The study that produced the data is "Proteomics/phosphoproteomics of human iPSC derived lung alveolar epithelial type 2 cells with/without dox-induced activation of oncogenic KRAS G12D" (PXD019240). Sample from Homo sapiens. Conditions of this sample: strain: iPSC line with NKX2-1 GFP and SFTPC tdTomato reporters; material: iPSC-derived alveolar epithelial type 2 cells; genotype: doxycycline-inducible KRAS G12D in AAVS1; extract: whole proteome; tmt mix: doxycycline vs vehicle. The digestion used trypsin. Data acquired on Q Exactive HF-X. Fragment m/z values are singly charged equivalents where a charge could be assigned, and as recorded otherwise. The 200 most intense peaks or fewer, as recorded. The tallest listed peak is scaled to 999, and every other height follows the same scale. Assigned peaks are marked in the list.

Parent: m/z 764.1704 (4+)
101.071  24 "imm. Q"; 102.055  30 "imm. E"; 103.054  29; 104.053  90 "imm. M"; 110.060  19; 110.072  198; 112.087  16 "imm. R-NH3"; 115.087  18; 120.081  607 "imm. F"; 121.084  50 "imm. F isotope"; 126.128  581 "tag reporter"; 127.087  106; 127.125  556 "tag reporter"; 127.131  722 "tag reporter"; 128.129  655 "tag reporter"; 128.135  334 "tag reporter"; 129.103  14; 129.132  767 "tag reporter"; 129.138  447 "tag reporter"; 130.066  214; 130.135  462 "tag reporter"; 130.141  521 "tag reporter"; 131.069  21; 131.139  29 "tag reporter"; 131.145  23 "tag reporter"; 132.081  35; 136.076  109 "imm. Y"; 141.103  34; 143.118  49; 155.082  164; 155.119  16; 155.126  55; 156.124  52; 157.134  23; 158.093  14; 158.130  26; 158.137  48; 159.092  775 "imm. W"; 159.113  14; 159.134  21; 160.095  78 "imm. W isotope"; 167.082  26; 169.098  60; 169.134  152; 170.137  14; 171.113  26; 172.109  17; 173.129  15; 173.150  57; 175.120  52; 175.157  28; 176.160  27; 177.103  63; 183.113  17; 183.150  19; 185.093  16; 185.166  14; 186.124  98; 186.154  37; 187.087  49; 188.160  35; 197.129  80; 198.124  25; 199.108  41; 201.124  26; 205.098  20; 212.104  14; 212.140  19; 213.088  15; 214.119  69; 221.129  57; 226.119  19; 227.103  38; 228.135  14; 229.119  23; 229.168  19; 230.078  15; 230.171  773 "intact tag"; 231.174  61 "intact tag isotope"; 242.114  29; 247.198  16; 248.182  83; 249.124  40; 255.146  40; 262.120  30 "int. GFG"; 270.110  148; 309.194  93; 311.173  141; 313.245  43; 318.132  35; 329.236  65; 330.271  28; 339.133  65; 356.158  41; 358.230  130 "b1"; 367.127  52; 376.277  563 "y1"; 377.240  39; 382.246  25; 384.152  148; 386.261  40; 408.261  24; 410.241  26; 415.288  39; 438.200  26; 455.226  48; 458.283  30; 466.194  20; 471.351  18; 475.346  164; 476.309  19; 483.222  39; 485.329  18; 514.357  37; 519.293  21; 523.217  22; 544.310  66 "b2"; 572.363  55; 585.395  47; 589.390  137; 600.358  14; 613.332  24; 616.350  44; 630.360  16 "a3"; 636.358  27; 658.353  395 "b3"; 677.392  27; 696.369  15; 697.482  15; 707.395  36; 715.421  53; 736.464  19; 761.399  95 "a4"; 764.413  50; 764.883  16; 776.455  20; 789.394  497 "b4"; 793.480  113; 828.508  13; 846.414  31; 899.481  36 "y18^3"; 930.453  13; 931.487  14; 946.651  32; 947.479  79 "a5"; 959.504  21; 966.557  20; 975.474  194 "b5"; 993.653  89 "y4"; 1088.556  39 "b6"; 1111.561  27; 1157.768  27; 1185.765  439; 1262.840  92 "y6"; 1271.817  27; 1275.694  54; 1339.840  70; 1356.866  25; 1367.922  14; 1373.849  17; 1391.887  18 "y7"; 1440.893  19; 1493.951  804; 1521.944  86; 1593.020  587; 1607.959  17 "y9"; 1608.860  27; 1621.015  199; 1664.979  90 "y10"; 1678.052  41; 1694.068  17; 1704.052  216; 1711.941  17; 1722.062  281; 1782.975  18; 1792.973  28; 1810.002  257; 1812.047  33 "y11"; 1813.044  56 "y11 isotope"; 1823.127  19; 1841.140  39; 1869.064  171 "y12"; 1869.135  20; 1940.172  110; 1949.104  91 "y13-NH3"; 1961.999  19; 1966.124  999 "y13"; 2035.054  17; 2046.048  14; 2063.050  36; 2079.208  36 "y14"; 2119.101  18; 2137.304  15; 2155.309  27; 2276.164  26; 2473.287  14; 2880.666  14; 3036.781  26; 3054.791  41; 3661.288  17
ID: (tmt)-QWNMWIPGFGSEEIRPYK(tmt)K(tmt) (confidence 0.99)
Mods: a TMT 6/10/11-plex tag on the N-terminus, a TMT 6/10/11-plex tag on K18 and a TMT 6/10/11-plex tag on K19 | Chemical formula: C135[13C]12H220N31[15N]3O34S | Monoisotopic mass: 3052.6566 Da | Precursor error: -1.3 ppm | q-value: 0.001 | Protein match: Transcription initiation factor TFIID subunit 12 (TAF12, Q16514) | Species: Homo sapiens | Order taken from the database: S11-E12, I14-R15, P16-K18